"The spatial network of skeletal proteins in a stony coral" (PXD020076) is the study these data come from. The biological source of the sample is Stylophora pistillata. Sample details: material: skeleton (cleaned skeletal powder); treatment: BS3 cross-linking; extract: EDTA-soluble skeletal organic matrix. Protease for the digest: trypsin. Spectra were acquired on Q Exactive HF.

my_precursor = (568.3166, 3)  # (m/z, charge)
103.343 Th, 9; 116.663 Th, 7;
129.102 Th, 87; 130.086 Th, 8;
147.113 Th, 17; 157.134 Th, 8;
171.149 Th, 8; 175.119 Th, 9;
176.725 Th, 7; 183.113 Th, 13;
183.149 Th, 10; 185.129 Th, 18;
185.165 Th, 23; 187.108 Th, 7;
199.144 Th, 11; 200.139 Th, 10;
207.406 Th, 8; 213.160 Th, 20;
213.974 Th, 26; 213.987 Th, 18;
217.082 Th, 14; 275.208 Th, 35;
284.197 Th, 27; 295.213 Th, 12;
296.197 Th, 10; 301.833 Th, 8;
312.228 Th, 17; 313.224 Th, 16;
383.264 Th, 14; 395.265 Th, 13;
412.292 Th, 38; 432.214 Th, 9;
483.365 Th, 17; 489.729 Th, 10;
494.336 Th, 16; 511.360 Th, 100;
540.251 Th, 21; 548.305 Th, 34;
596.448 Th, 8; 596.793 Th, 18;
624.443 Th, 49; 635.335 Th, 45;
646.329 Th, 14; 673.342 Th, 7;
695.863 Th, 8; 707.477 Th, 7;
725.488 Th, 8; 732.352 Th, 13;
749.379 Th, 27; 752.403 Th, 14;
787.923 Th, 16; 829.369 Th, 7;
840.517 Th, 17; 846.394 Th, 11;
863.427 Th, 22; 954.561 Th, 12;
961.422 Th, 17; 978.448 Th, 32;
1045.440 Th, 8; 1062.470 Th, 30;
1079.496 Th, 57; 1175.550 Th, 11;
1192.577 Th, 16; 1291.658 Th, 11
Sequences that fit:
* KALVVITDNNSGTDKK | very strong
Elemental formula: C72H127N21O26
Intensity explained: 90%
Bond coverage: 13 of 15
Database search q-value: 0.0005
Protein's organism: Stylophora pistillata
Neutral mass: 1701.928 Da
Peaks accounted for: 511.36 b5, 129.10 y1-H2O, 1079.50 y10, 624.44 b6, 635.34 y6, 412.29 b4, 275.21 y2, 548.31 y5, 978.45 y9, 1062.47 y10-NH3, 284.20 int ALV, 749.38 y7, 185.17 int LV-CO, 863.43 y8, 540.25 y10++, 213.16 int LV, 596.79 y11++, 185.13 int AL, 840.52 b8, 483.37 a5, 312.23 int LVV, 961.42 y9-NH3, 147.11 y1, 787.92 y15++, 313.22 b3, 1192.58 y11, 494.34 b5-NH3, 646.33 y12++, 752.40 y14++, 217.08 int TD, 383.26 int ALVV, 395.27 b4-NH3, 183.11 b2-NH3, 732.35 y7-NH3, 295.21 b3-H2O, 954.56 b9, 199.14 int VV, 1291.66 y12, 1175.55 y11-NH3, 846.39 y8-NH3, 200.14 b2, 296.20 b3-NH3, 489.73 y9++, 432.21 y8++, 130.09 y1-NH3, 171.15 int VV-CO, 157.13 int AL-CO, 596.45 a6, 725.49 b7, 695.86 y13++, 707.48 b7-H2O, 187.11 y3-NH3++